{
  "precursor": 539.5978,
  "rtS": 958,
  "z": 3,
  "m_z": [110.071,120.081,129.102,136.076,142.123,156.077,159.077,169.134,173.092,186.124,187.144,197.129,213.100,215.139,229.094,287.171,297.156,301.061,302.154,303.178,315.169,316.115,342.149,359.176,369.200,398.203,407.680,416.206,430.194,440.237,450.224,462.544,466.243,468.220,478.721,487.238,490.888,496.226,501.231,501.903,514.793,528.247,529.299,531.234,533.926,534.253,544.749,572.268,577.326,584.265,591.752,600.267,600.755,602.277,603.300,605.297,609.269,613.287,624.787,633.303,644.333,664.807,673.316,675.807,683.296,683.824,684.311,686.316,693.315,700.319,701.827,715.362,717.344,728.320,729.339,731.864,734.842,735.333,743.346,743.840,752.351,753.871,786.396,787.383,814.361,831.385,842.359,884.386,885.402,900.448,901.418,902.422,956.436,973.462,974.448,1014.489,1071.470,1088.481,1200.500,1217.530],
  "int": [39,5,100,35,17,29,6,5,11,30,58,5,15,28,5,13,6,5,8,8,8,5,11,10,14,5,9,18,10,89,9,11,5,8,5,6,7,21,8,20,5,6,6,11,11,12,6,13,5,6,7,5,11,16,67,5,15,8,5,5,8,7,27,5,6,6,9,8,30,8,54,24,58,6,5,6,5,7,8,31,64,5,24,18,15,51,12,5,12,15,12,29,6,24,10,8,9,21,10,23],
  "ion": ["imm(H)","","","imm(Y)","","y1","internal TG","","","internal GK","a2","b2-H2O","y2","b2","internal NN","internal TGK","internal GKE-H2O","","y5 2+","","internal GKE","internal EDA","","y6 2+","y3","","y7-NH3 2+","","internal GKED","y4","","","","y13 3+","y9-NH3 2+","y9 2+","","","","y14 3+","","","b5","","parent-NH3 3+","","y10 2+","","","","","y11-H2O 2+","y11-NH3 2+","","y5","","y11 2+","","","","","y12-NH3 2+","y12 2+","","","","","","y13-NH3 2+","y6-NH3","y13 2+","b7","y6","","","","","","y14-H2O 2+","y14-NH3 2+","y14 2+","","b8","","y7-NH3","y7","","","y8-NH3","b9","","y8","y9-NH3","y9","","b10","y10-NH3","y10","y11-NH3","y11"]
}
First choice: ITGKEDAANNYARGH, 0.99
Formula: C67H105N23O24; Mass error: +0.8 ppm; Share of listed intensity explained: 70%; Bond coverage: 14 of 14; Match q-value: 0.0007; Precursor neutral mass: 1615.772 Da

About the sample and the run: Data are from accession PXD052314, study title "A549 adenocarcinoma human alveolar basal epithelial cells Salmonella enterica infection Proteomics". The study covers Escherichia coli and Homo sapiens. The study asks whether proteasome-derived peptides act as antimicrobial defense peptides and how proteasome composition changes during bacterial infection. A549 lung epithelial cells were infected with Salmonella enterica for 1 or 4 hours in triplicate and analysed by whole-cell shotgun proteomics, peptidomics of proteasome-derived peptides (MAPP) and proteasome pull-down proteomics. Protease digestion: not performed. Fragmentation by HCD; spectra measured on Orbitrap Exploris 480.